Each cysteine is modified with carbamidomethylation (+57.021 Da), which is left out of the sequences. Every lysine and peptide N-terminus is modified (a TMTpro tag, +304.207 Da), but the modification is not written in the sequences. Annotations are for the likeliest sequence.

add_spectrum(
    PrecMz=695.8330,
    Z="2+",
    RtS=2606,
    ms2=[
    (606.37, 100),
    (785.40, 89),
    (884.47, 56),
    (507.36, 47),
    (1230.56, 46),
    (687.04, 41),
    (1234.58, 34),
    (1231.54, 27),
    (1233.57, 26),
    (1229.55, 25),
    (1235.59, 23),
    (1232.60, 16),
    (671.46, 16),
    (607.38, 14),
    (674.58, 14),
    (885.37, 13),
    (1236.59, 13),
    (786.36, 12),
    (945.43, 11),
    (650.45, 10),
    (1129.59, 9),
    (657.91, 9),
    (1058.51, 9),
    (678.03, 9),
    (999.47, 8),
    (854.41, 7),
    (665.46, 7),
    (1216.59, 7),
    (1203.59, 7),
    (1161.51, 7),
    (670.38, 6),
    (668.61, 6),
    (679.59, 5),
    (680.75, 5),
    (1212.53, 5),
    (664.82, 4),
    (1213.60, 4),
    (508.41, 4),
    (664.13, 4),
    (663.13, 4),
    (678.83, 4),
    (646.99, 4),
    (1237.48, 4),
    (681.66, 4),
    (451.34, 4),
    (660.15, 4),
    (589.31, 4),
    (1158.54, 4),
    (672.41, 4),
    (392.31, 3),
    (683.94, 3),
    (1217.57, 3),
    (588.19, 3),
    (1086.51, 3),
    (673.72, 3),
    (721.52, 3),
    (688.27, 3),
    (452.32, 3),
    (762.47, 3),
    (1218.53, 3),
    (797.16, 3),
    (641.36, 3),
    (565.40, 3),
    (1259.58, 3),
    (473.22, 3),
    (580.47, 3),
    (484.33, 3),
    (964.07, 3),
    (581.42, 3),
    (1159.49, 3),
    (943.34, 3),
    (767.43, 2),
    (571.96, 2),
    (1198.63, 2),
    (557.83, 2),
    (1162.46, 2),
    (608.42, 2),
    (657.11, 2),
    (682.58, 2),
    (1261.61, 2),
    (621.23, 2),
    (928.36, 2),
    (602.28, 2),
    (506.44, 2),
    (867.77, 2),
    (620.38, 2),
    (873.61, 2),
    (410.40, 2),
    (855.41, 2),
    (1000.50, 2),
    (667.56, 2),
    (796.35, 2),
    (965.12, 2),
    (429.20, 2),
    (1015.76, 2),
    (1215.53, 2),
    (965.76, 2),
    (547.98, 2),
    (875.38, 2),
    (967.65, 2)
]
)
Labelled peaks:
y5 606.37
b4 785.40
y7 884.47
b2 507.36
prec-H2O++ 687.04
y5 iso1 607.38
y7 iso1 885.37
b4 iso1 786.36
b5 945.43
b7 1129.59
b6 1058.51
y8 999.47
b8 1216.59
b3 670.38
b2 iso1 508.41
y5-NH3 589.31
b1 392.31
b8 iso1 1217.57
b4-H2O 767.43
b8-H2O 1198.63
y8 iso1 1000.50
Proposed sequence: SDYDCIASR, probability 0.99
PTMs: only the fixed ones
Formula: C51[13C]7H92N14[15N]2O21S
Error: -0.3 ppm
Matched intensity: 48%
Bonds covered: 8 of 8
Source protein: RNA helicase (Ddx3y, A0A8I6A7A4)

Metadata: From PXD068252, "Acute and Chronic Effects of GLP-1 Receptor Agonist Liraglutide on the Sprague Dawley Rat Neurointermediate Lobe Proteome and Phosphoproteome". The sample under study is from Rattus norvegicus. Sample details: material: neurointermediate lobe of pituitary; strain: Sprague Dawley; fraction: 12. The proteins had been digested by trypsin. Data were collected with CID fragmentation on Orbitrap Fusion Lumos. Fragment m/z values are accurate only to about 0.5.